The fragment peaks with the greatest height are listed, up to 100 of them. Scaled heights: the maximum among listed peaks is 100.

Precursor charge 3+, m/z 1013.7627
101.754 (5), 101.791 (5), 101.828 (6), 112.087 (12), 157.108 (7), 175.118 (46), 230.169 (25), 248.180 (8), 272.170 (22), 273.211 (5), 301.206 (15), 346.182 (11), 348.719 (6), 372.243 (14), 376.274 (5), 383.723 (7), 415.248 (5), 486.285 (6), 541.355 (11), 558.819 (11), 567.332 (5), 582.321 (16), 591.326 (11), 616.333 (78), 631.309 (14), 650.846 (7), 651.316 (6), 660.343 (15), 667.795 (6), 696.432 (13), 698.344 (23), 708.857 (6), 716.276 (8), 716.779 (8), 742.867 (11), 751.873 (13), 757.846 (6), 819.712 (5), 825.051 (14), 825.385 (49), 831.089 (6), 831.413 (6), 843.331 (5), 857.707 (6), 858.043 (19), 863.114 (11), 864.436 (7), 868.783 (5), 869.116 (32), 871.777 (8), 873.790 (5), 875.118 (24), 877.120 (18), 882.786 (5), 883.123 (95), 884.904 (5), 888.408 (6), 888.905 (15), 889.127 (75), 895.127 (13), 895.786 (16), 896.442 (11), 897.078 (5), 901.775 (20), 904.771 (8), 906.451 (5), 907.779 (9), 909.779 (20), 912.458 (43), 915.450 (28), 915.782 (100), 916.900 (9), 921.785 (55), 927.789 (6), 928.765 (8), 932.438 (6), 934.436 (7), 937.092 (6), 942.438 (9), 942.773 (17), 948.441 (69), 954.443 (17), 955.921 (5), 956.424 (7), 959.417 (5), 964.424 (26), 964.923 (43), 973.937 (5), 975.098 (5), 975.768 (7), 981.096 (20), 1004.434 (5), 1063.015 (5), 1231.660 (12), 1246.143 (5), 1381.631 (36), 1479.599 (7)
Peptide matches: {"[TMT6plex]-AAPARPPPEDS[Phospho]S[Phospho]DS[Phospho]ERAQS[Phospho]PLRR": "strong"}
PTMs: a TMT 6/10/11-plex tag on the N-terminus, phosphorylation on S11, phosphorylation on S12, phosphorylation on S14 and phosphorylation on S19
Elemental formula: C110[13C]4H192N37[15N]O51P4
Backbone bonds with an ion: 7 of 22
Protein: Tight junction protein 3 (tjp3, A0A8M2BHQ8)
Observed mass: 3038.266 Da
Residues whose order the peaks leave open: P3-R5, P6-E9, S11-S19, P20-R22
Peak labels: imm. R-NH3 = 112.087, y1-H2O = 157.108, y1 = 175.118, intact tag = 230.169, a1 = 273.211, b1 = 301.206, b5^2+ = 348.719, b2 = 372.243, y4 = 541.355, b9^2+ = 558.819, b10^2+ = 616.333, y10-H3PO4^2+ = 631.309, b11-H3PO4^2+ = 650.846, b5 = 696.432, prec-H3PO4^3+ = 981.096, b10 = 1231.660, b11-NH3 = 1381.631

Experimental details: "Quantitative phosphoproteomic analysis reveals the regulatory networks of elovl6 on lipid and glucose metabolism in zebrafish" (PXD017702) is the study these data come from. organism=Danio rerio. Recorded for this sample: material: liver; extract: IMAC phosphopeptide enrichment; tmt mix: wild type and elovl6 knockout livers. Protein cleavage by trypsin. Tandem mass spectra were obtained on Q Exactive Plus by means of HCD fragmentation.